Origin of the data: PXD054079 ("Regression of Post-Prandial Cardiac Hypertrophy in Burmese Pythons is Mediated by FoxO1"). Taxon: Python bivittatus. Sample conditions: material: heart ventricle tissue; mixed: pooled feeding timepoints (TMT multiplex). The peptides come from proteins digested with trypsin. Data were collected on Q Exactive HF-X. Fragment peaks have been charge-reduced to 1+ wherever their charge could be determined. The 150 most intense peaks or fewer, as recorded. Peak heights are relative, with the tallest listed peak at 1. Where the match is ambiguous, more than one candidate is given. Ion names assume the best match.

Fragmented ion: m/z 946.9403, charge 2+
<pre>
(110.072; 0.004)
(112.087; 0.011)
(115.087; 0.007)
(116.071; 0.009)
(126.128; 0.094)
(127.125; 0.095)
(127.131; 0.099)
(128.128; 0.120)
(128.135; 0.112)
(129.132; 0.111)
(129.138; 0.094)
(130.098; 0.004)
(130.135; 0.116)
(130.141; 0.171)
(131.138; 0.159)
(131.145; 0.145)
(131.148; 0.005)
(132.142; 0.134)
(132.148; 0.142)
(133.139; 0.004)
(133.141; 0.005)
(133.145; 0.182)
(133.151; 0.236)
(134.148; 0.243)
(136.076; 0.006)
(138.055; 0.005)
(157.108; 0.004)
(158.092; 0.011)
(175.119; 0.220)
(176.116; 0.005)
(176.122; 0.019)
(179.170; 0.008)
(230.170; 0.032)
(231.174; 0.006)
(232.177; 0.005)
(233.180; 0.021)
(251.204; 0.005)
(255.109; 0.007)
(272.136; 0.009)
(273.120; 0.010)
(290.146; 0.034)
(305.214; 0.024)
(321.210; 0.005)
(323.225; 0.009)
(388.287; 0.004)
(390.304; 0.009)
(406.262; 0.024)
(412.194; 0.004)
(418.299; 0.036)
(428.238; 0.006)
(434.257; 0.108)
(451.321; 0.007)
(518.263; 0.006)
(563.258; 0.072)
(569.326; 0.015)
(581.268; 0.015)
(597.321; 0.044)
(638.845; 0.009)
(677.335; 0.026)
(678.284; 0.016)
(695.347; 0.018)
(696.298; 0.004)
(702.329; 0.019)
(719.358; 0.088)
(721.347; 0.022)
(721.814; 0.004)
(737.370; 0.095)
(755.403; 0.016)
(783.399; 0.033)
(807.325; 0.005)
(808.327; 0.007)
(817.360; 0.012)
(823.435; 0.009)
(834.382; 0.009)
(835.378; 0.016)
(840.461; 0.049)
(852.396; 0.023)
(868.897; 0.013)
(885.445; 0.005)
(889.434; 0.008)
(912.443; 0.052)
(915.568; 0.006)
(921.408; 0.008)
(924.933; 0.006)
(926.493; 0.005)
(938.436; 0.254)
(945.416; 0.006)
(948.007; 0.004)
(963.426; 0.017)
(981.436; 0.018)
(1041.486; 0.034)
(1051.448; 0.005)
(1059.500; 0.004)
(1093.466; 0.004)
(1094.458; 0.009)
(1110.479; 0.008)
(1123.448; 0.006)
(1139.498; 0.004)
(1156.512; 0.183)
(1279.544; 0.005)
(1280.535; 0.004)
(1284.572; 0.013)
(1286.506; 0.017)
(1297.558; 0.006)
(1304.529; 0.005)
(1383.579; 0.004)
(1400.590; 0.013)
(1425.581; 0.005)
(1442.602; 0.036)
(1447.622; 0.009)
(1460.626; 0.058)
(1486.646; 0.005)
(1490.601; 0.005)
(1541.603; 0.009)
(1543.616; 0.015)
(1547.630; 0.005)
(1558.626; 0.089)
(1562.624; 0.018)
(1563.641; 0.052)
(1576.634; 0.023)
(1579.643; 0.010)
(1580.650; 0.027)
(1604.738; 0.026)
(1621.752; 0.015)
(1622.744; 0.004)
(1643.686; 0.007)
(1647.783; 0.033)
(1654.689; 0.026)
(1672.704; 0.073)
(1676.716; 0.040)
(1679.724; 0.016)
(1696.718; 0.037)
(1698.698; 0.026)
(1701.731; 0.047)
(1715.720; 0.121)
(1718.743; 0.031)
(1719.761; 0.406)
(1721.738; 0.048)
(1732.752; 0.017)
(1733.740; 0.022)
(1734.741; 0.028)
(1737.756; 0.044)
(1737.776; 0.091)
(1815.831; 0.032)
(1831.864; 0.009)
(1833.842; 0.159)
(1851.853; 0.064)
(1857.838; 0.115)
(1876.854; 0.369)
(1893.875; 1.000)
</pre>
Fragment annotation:
175.119 y1
290.146 y2
737.370 y5
852.396 y6
981.436 y7
1110.479 y8
434.257 b1
597.321 b2
783.399 b3
912.443 b4
1041.486 b5
1156.512 b6
1284.572 b7
157.108 y1-H2O
158.092 y1-NH3
272.136 y2-H2O
273.120 y2-NH3
428.238 y3-H2O
719.358 y5-H2O
834.382 y6-H2O
835.378 y6-NH3
963.426 y7-H2O
1279.544 y9-NH3
1442.602 y10-NH3
1701.731 b10-NH3
406.262 a1
569.326 a2
755.403 a3
938.436 parent-NH3²⁺
563.258 internal DQYR
112.087 imm. R-NH3
136.076 imm. Y
305.214 tag ion
126.128 reporter ion
127.125 reporter ion
127.131 reporter ion
128.128 reporter ion
128.135 reporter ion
129.132 reporter ion
129.138 reporter ion
130.135 reporter ion
130.141 reporter ion
131.138 reporter ion
131.145 reporter ion
131.148 reporter ion
132.142 reporter ion
132.148 reporter ion
133.139 reporter ion
133.141 reporter ion
133.145 reporter ion
133.151 reporter ion
134.148 reporter ion
176.122 y1 iso1
Proposed sequence: [+304.2071]-EYWEEDQYRDR
Assignment confidence: 0.99
Not ruled out: none found
Molecular formula: C77[13C]7H118N20[15N]2O28 | Error: -0.1 ppm | Matched intensity: 51% | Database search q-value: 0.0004 | Species: Python bivittatus | Order taken from the database: Y8-R9